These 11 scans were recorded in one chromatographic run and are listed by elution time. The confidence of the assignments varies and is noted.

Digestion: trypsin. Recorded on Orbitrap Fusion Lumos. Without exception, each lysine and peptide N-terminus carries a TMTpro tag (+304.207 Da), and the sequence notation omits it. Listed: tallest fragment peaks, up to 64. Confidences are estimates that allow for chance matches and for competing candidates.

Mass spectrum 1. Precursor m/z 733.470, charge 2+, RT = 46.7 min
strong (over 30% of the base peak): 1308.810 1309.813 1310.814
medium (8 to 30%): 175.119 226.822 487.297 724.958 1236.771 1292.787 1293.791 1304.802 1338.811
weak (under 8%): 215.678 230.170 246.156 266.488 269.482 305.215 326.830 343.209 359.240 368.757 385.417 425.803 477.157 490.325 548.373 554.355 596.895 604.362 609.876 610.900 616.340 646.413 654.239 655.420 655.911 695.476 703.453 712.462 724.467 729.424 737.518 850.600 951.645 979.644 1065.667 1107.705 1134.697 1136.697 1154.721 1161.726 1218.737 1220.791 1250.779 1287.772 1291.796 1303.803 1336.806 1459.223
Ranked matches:
#1 KIEQIAR, leaning, 70%
#2 KIEQLAR, doubtful, 30%
Identified fragments for the first candidate:
175.119,y1
246.156,y2
305.215,cleaved tag
359.240,y3
487.297,y4
554.355,b4++
610.900,b5++
616.340,y5
646.413,b6++
724.467,prec-H2O++
724.958,prec-NH3++
729.424,y6
737.518,b1
850.600,b2
951.645,a3
979.644,b3
1107.705,b4
1220.791,b5

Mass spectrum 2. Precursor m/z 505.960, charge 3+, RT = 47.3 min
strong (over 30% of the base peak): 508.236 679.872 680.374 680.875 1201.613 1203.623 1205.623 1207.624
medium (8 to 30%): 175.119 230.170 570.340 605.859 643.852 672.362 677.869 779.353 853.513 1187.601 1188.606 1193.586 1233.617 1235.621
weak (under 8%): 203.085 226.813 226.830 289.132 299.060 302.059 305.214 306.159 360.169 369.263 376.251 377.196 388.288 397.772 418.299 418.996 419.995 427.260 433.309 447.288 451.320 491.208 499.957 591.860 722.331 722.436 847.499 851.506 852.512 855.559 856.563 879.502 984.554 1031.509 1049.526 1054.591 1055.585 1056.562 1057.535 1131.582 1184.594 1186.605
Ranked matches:
#1 KGVDMAMR, confident, 99%
Modifications: only the fixed ones; Backbone bonds with an ion: 6 of 7; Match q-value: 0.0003
Identified fragments:
175.119,y1
289.132,y2-NH3
305.214,cleaved tag
306.159,y2
360.169,y3-NH3
369.263,b1++
377.196,y3
397.772,b2++
491.208,y4-NH3
499.957,prec-H2O+++
508.236,y4
570.340,b5++
605.859,b6++
722.331,y6
779.353,y7

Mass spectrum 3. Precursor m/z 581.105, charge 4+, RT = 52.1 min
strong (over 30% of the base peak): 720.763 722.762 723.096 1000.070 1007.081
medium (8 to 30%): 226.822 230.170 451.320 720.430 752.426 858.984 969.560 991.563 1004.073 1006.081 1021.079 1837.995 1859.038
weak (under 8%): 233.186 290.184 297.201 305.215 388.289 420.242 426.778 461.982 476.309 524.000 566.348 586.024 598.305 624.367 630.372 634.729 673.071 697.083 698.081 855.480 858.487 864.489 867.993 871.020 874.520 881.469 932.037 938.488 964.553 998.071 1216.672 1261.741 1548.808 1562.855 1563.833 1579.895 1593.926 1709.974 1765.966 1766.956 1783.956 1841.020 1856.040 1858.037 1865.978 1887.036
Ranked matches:
#1 DKVKGEWDK, fairly confident, 90%
Modifications: only the fixed ones; Backbone bonds with an ion: 8 of 8; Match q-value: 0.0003
Identified fragments:
305.215,cleaved tag
420.242,b1
426.778,b2++
451.320,y1
461.982,b4+++
476.309,b3++
524.000,b6+++
566.348,y2
586.024,b7+++
624.367,b8+++
634.729,y8+++
752.426,y3
881.469,y4
938.488,y5

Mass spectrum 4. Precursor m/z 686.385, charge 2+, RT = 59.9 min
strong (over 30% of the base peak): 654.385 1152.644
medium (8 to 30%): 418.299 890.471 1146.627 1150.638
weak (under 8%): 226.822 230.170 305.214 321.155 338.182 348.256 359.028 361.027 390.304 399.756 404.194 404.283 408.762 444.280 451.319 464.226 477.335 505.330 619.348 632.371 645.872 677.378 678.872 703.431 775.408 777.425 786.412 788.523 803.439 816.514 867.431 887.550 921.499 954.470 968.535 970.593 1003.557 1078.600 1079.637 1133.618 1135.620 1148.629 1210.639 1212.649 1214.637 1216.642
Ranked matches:
#1 LSPTLAM(+15.99)YR, fairly confident, 90%
Modifications: oxidation on M7; Backbone bonds with an ion: 6 of 8; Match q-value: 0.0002
Identified fragments:
305.214,cleaved tag
321.155,y2-NH3
338.182,y2
390.304,a1
418.299,b1
477.335,a2
505.330,b2
654.385,prec-CH4SO++
677.378,prec-H2O++
703.431,b4
788.523,a5
803.439,y7-CH4SO
816.514,b5
867.431,y7
887.550,b6
890.471,y8-CH4SO
954.470,y8
970.593,b7-CH4SO

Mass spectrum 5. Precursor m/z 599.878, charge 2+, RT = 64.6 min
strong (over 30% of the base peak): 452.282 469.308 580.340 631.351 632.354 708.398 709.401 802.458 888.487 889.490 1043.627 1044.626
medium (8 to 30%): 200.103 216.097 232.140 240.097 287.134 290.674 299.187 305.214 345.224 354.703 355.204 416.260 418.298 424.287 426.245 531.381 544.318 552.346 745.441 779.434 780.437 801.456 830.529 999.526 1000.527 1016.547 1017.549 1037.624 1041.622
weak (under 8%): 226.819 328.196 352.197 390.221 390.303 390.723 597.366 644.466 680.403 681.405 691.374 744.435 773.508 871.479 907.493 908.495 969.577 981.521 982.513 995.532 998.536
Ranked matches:
#1 ILIEGPPR, fairly confident, 90%
Modifications: only the fixed ones; Backbone bonds with an ion: 5 of 7; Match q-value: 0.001
Identified fragments:
305.214,cleaved tag
352.197,y3-NH3
390.303,a1
418.298,b1
426.245,y4
531.381,b2
644.466,b3
773.508,b4
830.529,b5
Probable co-eluting peptide: FQQAQSGLSQALGR [z=3] - y2 232.140, y3 345.224, y4 416.260, y5 544.318, b2 580.340, y6 631.351, b3 708.398, y7 744.435, b4 779.434, y8 801.456, y9 888.487, b5 907.493, y10 1016.547

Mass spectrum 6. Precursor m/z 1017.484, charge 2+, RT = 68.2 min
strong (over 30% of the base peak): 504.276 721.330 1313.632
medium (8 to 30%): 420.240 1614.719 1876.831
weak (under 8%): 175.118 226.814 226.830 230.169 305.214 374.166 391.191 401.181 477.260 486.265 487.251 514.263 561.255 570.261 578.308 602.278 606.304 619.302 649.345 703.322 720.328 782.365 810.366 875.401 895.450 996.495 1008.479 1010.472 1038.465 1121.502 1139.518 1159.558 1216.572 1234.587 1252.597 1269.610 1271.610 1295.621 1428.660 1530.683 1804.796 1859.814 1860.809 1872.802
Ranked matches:
#1 DGEDPGYTLYDLSER, confident, 99%
Modifications: only the fixed ones; Backbone bonds with an ion: 13 of 14; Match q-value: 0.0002
Identified fragments:
175.118,y1
305.214,cleaved tag
374.166,y3-NH3
391.191,y3
420.240,b1
477.260,b2
486.265,y4-H2O
487.251,y4-NH3
504.276,y4
578.308,a3
602.278,y5-NH3
606.304,b3
619.302,y5
703.322,b4-H2O
721.330,b4
782.365,y6
875.401,b6
895.450,y7
996.495,y8
1008.479,prec-H2O++
1010.472,a7
1038.465,b7
1121.502,b8-H2O
1139.518,b8
1159.558,y9
1216.572,y10
1234.587,b9-H2O
1252.597,b9
1295.621,y11-H2O
1313.632,y11
1428.660,y12
1530.683,b11
1614.719,y14

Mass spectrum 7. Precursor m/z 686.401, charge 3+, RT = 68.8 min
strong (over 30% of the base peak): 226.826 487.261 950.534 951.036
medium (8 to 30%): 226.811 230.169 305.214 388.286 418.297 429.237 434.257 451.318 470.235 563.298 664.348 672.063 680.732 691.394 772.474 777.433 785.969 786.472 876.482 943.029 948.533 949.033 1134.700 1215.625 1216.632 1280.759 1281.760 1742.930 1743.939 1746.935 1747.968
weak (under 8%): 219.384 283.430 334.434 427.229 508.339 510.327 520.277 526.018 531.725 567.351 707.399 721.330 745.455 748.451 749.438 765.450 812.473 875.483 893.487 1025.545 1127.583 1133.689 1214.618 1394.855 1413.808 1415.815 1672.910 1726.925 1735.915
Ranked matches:
#1 EETIFTLKPGTGR, confident, 99%
Modifications: only the fixed ones; Backbone bonds with an ion: 7 of 12; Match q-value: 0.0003
Identified fragments:
305.214,cleaved tag
434.257,b1
470.235,y5-NH3
487.261,y5
563.298,b2
567.351,y8++
664.348,b3
749.438,a4
777.433,b4
785.969,b8++
786.472,b8++ iso1
812.473,y12++
1025.545,b6
1133.689,y8
1280.759,y9
1281.760,y9 iso1

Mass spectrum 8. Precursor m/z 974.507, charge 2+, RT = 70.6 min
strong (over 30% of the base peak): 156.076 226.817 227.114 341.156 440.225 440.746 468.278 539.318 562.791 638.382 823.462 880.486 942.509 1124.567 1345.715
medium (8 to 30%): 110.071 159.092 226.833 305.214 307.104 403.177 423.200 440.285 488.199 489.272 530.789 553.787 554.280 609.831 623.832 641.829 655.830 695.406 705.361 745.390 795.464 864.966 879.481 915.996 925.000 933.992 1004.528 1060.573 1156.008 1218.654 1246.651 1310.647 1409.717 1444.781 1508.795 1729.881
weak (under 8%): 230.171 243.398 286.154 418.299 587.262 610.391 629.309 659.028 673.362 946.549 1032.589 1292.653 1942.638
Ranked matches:
#1 YAVGQGPM(+15.99)WVVVNAH, confident, 99%
Modifications: oxidation on M8; Backbone bonds with an ion: 13 of 14; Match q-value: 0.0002
Identified fragments:
110.071,H immonium
156.076,y1
159.092,W immonium
227.114,y2
286.154,WV internal
305.214,cleaved tag
341.156,y3
423.200,y4-NH3
440.225,y4
440.285,a1
468.278,b1
488.199,GPM(+15.99)W internal
539.318,b2
610.391,a3
629.309,PM(+15.99)WVV internal
638.382,b3
695.406,b4
705.361,y13++
795.464,a5
823.462,b5
880.486,b6
942.509,prec-CH4SO++
1004.528,y9-CH4SO
1060.573,b8-CH4SO
1124.567,b8
1246.651,b9-CH4SO
1292.653,b9-H2O
1310.647,b9
1345.715,b10-CH4SO
1409.717,b10
1444.781,b11-CH4SO
1508.795,b11

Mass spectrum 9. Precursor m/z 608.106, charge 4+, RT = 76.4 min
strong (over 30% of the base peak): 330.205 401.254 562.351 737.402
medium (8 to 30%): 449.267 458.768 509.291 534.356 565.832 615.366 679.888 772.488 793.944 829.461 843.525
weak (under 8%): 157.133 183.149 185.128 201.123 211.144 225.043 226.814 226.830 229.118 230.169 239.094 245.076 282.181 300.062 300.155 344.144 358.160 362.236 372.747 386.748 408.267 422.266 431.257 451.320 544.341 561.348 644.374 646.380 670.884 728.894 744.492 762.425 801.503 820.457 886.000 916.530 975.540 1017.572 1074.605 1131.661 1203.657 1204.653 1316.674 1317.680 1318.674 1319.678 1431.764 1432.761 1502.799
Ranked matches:
#1 GSLPIALDEVITDGHKR, confident, 99%
Modifications: only the fixed ones; Backbone bonds with an ion: 14 of 16; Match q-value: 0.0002
Identified fragments:
157.133,IA-CO internal
183.149,LP-CO internal
185.128,IA internal
201.123,SL internal
211.144,LP internal
229.118,LD internal
245.076,DE internal
282.181,PIA internal
300.155,ALD internal
344.144,DEV internal
358.160,LDE internal
362.236,b1
372.747,y3++
401.254,y4++
431.257,b2-H2O
449.267,b2
458.768,y5++
509.291,y6++
534.356,a3
544.341,b3-H2O
562.351,b3
565.832,y7++
615.366,y8++
670.884,y9-H2O++
679.888,y9++
728.894,y10-NH3++
737.402,y10++
744.492,a5
772.488,b5
793.944,y11++
801.503,y4
820.457,y12-H2O++
829.461,y12++
843.525,b6
886.000,y13++
916.530,y5
1017.572,y6

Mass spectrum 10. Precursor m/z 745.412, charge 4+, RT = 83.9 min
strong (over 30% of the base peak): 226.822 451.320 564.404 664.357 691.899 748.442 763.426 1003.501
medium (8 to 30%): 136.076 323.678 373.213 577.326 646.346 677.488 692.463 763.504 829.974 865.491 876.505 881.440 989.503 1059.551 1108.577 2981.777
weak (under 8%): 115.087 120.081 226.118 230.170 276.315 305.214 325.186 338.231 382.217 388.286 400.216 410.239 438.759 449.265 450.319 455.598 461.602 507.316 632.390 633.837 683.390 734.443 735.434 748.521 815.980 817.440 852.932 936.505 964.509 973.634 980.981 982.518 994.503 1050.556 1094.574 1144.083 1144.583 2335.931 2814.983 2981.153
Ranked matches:
#1 SGQSVIFNESVDHGPFPLAQLK, confident, 99%
Modifications: only the fixed ones; Backbone bonds with an ion: 12 of 21; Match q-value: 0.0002
Identified fragments:
120.081,F immonium
305.214,cleaved tag
410.239,PLAQ internal
449.265,b2
451.320,y1
564.404,y2
577.326,b3
646.346,b4-H2O
664.357,b4
692.463,y3
735.434,a5
763.426,b5
763.504,y4
852.932,b13++
876.505,b6
881.440,b14++
973.634,y6
994.503,b16-H2O++
1003.501,b16++
1108.577,b18++
1144.083,b19++
1144.583,b19++ iso1

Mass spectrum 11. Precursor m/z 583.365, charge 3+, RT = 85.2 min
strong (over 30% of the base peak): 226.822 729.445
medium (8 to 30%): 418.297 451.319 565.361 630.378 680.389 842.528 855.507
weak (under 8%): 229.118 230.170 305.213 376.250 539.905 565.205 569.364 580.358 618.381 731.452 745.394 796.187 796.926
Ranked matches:
#1 IPDVILIDGGK, confident, 99%
Modifications: only the fixed ones; Backbone bonds with an ion: 7 of 10; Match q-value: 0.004
Identified fragments:
229.118,ID internal
305.213,cleaved tag
418.297,b1
451.319,y1
565.361,y3
630.378,b3
680.389,y4
729.445,b4
842.528,b5